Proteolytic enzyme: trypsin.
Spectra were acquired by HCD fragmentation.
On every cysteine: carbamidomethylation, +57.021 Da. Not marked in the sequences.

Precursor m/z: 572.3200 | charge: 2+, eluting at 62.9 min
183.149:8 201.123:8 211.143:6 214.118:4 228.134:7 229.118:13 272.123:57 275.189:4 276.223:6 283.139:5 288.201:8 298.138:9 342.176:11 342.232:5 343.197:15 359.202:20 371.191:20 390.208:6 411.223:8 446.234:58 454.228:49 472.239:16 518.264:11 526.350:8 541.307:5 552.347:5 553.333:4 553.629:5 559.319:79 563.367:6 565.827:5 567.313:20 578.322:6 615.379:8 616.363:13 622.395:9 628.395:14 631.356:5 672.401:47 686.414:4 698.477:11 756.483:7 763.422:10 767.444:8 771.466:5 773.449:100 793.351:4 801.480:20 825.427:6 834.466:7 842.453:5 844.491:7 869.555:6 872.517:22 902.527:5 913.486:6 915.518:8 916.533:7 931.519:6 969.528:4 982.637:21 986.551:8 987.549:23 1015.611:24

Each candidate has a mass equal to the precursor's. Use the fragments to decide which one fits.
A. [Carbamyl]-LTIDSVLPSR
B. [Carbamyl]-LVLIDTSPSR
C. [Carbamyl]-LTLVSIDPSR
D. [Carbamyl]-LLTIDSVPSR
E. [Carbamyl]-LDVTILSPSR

(E)
b and y ions with a match: 3 for A, 4 for B, 3 for C, 3 for D and 11 for E.

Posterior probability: 0.99
Fragment assignments: int. VT (201.123), b2 (272.123), y3-NH3 (342.176), a3 (343.197), y3 (359.202), b3 (371.191), y4 (446.234), b4-H2O (454.228), b4 (472.239), y5-H2O (541.307), y5 (559.319), b5-H2O (567.313), y6 (672.401), y7 (773.449), y8 (872.517), b9 (969.528), y9 (987.549)